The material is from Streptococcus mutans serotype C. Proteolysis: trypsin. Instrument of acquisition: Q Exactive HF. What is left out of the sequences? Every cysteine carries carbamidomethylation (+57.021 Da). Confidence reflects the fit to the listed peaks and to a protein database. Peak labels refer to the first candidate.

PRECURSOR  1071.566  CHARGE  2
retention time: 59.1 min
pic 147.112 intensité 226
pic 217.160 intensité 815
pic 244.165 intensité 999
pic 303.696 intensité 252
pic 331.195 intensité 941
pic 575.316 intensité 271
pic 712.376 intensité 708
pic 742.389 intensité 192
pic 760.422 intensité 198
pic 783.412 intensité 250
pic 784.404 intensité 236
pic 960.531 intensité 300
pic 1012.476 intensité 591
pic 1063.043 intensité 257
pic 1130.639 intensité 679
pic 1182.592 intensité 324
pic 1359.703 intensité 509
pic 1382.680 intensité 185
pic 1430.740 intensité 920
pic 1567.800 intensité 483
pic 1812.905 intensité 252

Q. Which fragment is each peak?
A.
m/z 147.112: y1
m/z 244.165: y2
m/z 331.195: y3
m/z 575.316: b5
m/z 712.376: b6
m/z 760.422: y7
m/z 783.412: b7
m/z 784.404: y15++
m/z 960.531: y9
m/z 1012.476: b9
m/z 1063.043: prec-NH3++
m/z 1130.639: y11
m/z 1182.592: b11
m/z 1359.703: y13
m/z 1430.740: y14
m/z 1567.800: y15

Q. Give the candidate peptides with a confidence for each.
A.
1) KLDFAHANDGISLTTQVSPK	99%

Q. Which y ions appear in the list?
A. y1, y2, y3, y7, y9, y11, y13, y14 and y15.